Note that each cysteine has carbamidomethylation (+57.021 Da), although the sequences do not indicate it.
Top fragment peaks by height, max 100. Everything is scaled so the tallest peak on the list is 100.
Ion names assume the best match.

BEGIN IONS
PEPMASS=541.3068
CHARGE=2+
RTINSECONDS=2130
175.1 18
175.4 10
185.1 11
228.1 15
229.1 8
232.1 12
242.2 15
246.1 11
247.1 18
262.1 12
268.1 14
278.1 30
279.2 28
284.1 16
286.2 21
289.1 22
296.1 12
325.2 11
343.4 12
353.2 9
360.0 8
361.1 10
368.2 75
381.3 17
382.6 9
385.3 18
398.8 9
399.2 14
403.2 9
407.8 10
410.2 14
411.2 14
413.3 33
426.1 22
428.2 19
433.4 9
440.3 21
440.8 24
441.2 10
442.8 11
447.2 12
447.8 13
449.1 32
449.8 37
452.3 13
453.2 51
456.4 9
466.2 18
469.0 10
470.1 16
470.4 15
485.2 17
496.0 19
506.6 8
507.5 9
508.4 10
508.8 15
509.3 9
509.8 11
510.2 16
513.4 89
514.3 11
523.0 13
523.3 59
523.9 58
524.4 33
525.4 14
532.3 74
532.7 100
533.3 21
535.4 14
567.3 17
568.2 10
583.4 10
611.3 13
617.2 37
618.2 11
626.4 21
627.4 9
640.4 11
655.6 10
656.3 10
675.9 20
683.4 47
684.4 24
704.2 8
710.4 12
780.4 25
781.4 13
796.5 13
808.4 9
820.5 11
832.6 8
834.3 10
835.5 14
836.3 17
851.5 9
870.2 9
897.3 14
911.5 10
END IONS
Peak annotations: 175.1 -> y1; 289.1 -> y2; 426.1 -> y3; 513.4 -> y4; 626.4 -> y5; 683.4 -> y6; 796.5 -> y7; 897.3 -> y8; 449.1 -> y8^2+; 185.1 -> b2; 286.2 -> b3; 399.2 -> b4; 456.4 -> b5; 656.3 -> b7; 268.1 -> b3-H2O; 381.3 -> b4-H2O; 532.7 -> p-H2O^2+; 514.3 -> y4 M+1; 627.4 -> y5 M+1; 684.4 -> y6 M+1
Possible identities:
1) LATLGLSHNR: 0.99
Modifications: none; Formula: C46H80N16O14; Calculated mass: 1080.6040 Da; Precursor error: -4.6 ppm; Explained intensity: 27%; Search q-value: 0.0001; From protein: Uncharacterized protein (AB1Y20_016408, A0AB34IF34); Protein positions: 885-894; Organism: Prymnesium parvum; Order not fixed by the main ion series: L1-A2

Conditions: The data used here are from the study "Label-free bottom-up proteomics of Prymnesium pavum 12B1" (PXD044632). Organism of origin: Prymnesium parvum. Digested with trypsin. Recorded with CID fragmentation (instrument: Orbitrap Fusion). Fragment m/z values are accurate only to about 0.5.